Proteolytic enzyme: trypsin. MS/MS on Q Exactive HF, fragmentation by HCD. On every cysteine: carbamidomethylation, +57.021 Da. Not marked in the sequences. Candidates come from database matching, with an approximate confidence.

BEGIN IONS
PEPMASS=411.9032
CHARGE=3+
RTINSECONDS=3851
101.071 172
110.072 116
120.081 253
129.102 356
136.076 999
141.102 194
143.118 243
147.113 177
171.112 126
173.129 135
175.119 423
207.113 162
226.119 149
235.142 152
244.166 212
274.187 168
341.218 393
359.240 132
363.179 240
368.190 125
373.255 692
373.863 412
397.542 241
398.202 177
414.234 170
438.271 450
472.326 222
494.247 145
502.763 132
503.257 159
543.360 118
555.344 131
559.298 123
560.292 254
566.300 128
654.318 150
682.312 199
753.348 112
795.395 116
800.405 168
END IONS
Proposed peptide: KGDIYNAVVVR (0.99)
PTMs: none
Theoretical neutral mass: 1232.6877 Da
Precursor error: +0.0 ppm
Bonds covered: 6 of 10
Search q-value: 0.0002
Observed mass: 1232.688 Da
Order not fixed by the main ion series: K1-I4, Y5-N6
Marked peaks: imm Y (136.076), y1 (175.119), y2 (274.187), y3 (373.255), b4 (414.234), y4 (472.326), y5 (543.360)